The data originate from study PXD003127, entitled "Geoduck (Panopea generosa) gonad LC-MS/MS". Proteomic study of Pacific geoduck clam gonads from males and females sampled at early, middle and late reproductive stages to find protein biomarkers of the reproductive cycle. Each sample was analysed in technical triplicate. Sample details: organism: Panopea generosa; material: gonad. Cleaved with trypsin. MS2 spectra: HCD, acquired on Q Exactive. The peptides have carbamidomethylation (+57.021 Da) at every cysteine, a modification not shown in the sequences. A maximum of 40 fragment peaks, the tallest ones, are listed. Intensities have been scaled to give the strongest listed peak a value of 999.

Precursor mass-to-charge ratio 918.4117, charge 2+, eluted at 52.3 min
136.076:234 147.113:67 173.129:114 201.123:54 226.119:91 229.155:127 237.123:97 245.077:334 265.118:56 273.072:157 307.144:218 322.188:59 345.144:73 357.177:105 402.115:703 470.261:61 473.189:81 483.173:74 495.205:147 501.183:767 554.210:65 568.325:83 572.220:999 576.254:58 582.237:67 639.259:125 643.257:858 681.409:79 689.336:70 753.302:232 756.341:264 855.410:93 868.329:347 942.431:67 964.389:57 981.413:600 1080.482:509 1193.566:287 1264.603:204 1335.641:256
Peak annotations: {"y1": 147.113, "ED internal": 245.077, "y2": 307.144, "DVAA internal": 357.177, "b3": 402.115, "a4": 473.189, "b4-H2O": 483.173, "y4": 495.205, "b4": 501.183, "b5-H2O": 554.210, "b5": 572.220, "y5": 582.237, "y6": 639.259, "b6": 643.257, "y7": 753.302, "b7": 756.341, "b8": 855.410, "y8": 868.329, "y9-NH3": 964.389, "y9": 981.413, "y10": 1080.482, "y11": 1193.566, "y12": 1264.603, "y13": 1335.641}
Best hit: (+42.01)-DEDVAALVIDNGSGMCK, moderate / (+42.01)-DEDVAAIVIDNGSGMCK, very weak
The sequence fits with Ile and with Leu.